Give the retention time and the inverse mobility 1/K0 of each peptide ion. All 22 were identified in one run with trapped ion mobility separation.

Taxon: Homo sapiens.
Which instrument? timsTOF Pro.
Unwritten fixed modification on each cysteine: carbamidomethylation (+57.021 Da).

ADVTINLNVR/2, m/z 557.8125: 51.9 min, 1/K0 0.882
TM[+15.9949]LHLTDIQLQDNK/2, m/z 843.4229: 50.0 min, 1/K0 1.093
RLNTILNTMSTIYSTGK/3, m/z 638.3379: 68.7 min, 1/K0 0.922
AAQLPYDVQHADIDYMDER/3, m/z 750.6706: 62.3 min, 1/K0 0.914
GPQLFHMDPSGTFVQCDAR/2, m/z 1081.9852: 63.8 min, 1/K0 1.242
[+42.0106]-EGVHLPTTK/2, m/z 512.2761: 44.8 min, 1/K0 0.907
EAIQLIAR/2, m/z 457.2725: 44.2 min, 1/K0 0.814
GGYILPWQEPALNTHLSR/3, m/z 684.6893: 73.0 min, 1/K0 0.937
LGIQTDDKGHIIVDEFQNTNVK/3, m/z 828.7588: 59.3 min, 1/K0 0.958
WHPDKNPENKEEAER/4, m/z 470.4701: 17.1 min, 1/K0 0.811
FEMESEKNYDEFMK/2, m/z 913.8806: 53.2 min, 1/K0 1.123
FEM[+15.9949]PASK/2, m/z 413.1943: 16.4 min, 1/K0 0.778
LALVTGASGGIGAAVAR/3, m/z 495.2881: 60.5 min, 1/K0 0.867
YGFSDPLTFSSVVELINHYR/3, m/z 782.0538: 104.6 min, 1/K0 1.018
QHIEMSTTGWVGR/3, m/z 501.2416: 43.4 min, 1/K0 0.818
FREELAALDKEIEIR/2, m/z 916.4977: 61.8 min, 1/K0 1.144
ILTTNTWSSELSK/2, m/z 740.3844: 55.3 min, 1/K0 1.013
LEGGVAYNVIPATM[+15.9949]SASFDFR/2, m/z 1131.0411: 79.8 min, 1/K0 1.239
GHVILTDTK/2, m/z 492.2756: 18.7 min, 1/K0 0.846
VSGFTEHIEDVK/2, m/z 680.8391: 39.6 min, 1/K0 0.985
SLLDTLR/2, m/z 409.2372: 54.5 min, 1/K0 0.790
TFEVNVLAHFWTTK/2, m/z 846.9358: 83.7 min, 1/K0 1.116